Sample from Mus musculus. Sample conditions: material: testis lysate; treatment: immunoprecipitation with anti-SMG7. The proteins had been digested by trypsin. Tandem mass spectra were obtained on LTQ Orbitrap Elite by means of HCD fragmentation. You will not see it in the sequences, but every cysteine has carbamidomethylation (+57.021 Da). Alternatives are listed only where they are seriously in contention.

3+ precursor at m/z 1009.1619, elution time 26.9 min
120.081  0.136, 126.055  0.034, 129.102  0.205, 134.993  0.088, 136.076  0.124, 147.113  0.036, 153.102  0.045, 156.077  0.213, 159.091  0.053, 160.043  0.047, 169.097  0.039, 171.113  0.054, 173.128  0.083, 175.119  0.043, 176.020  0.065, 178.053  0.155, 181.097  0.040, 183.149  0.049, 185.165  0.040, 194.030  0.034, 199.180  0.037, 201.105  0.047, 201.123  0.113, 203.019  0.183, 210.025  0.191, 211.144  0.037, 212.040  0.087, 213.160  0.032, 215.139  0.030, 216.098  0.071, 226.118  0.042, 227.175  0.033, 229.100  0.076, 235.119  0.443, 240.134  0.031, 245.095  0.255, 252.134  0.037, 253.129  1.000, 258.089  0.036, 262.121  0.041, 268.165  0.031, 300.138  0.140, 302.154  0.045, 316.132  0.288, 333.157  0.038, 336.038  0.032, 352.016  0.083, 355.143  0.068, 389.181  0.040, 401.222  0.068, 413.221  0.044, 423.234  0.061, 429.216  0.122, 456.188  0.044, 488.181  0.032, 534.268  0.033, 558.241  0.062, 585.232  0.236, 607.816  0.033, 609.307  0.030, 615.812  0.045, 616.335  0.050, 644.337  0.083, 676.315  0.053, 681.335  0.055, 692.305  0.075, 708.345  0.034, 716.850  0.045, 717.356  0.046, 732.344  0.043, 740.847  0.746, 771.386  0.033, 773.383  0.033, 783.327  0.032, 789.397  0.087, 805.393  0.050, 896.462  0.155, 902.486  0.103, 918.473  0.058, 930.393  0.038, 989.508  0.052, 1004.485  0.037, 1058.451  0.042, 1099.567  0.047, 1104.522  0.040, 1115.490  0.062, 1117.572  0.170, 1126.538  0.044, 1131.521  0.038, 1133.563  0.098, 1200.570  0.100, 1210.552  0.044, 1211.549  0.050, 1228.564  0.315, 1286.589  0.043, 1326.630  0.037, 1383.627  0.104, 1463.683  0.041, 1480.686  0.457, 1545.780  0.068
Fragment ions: {"y2": 253.129, "y13^2+": 740.847, "y13": 1480.686, "y2-H2O": 235.119, "PM(+15.99)A internal": 316.132, "PM(+15.99) internal": 245.095, "PPCTE internal": 585.232, "y1": 156.077, "b10": 1117.572, "y8": 896.462, "imm F": 120.081, "PM(+15.99)AL internal": 429.216, "LS internal": 201.123, "y12": 1383.627, "b8": 902.486, "b7": 789.397, "PTFQGL internal": 644.337, "LS-CO internal": 173.128, "SQ internal": 216.098, "PPC internal": 355.143, "b14": 1545.780, "y4": 423.234, "b12^2+": 681.335, "b2": 171.113, "b6": 676.315, "b9": 989.508, "LP-CO internal": 183.149, "b10-H2O": 1099.567, "b13^2+ 13C": 717.356, "b2-H2O": 153.102, "b3": 302.154, "b13^2+": 716.850, "PPCT internal": 456.188, "y11": 1286.589, "QP internal": 226.118, "FQG internal": 333.157, "LP internal": 211.144, "LL-CO internal": 199.180, "PC internal": 258.089, "b13-NH3^2+": 708.345, "LL internal": 227.175, "b7-H2O": 771.386, "b11^2+": 607.816, "y5-NH3": 534.268, "PCTE internal": 488.181, "GLP internal": 268.165}
Plausible peptides:
- IGMMDKLLSQPM(+15.99)ALPPCTEPTFQGLPH (almost certain, 99%)
Modified residues: oxidation on M12
Theoretical neutral mass: 3024.4581 Da
Precursor mass error: +1.9 ppm
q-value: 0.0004
Protein match: Uncharacterized protein C1orf50 homolog (Q5EBG8)
Species: Mus musculus
Observed mass: 3024.464 Da